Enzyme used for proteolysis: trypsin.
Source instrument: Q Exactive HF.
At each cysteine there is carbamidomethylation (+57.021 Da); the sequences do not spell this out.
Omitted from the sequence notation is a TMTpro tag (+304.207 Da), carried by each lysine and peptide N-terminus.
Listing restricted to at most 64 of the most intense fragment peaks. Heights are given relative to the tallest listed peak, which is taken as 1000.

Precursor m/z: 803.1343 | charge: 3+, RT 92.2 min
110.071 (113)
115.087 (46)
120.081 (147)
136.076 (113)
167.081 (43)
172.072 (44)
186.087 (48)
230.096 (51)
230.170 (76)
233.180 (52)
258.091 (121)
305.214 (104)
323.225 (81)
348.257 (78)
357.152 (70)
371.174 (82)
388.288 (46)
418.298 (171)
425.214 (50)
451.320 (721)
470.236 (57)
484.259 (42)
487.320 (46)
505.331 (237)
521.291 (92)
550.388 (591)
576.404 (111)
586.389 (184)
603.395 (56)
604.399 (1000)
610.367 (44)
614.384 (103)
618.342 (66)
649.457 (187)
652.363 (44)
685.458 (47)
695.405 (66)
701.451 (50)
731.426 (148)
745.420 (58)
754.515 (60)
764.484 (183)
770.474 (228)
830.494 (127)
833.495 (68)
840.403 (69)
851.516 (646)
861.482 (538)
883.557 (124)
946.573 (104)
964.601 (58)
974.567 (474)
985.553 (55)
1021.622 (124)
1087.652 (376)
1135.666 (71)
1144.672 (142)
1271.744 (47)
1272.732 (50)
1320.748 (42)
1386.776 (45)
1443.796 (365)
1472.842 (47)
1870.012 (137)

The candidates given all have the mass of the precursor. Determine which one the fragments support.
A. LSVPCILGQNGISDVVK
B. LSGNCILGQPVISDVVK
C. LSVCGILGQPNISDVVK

A; LSVPCILGQNGISDVVK. The b and y ion matches total 20 for A, 9 for B and 10 for C.

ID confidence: 99%
Annotated peaks: 604.399 -> b3, 451.320 -> y1, 851.516 -> y5, 550.388 -> y2, 861.482 -> b5, 974.567 -> b6, 1087.652 -> b7, 1443.796 -> b11, 505.331 -> b2, 649.457 -> y3, 586.389 -> b3-H2O, 764.484 -> y4, 418.298 -> b1, 1144.672 -> b8, 1021.622 -> y7, 258.091 -> internal PC, 576.404 -> a3, 946.573 -> a6, 305.214 -> intact tag, 371.174 -> internal PCI, 1135.666 -> y8, 357.152 -> internal GQNG, 964.601 -> y6, 230.096 -> internal PC-CO, 1272.732 -> b9, 701.451 -> b4, 186.087 -> internal GQ, 487.320 -> b2-H2O, 1386.776 -> b10, 172.072 -> internal NG, 652.363 -> y10-NH3(2+), 484.259 -> internal PCIL, 1320.748 -> y10